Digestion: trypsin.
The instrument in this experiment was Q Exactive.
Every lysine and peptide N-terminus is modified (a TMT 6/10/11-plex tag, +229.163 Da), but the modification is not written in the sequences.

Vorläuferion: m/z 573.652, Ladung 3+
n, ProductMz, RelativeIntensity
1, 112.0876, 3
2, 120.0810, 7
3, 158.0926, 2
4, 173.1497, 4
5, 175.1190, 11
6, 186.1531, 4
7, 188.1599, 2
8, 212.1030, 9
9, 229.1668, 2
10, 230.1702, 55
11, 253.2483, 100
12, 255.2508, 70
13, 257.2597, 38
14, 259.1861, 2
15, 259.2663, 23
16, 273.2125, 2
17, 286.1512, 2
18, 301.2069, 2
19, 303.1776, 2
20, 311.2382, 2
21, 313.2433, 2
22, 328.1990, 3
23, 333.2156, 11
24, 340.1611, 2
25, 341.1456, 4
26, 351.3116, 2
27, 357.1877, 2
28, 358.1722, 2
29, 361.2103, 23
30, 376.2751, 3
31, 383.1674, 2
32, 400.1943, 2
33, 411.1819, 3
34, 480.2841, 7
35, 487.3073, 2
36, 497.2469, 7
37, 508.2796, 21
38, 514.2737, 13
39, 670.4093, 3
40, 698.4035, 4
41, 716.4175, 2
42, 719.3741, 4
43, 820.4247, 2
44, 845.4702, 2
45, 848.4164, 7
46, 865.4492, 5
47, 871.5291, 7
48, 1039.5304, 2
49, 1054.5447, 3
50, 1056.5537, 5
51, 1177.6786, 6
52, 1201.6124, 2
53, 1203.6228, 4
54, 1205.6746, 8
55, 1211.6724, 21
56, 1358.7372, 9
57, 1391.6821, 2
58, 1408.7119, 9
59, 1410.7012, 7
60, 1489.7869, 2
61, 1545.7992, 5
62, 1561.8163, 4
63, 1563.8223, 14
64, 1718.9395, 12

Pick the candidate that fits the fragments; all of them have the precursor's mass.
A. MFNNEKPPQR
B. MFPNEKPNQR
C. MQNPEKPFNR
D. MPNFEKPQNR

MFPNEKPNQR, candidate B.

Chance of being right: 99%
Peak labels: y1 +R (175.1190), y2 +Q (303.1776), y4 +PN (514.2737), y5 +K (871.5291), y8 +PNE (1211.6724), y9 +F (1358.7372), b1 +M (361.2103), b2 +F (508.2796), b4 +PN (719.3741), b5 +E (848.4164), b6 +K (1205.6746), y1-NH3 (158.0926), y2-NH3 (286.1512), y3-NH3 (400.1943), y4-NH3 (497.2469), a1 (333.2156), a2 (480.2841), a5 (820.4247), a6 (1177.6786), prec (1718.9395), PNQ internal (340.1611), PNE internal (341.1456), PNEK internal (698.4035), imm R-NH3 (112.0876), imm F (120.0810), tag ion (230.1702)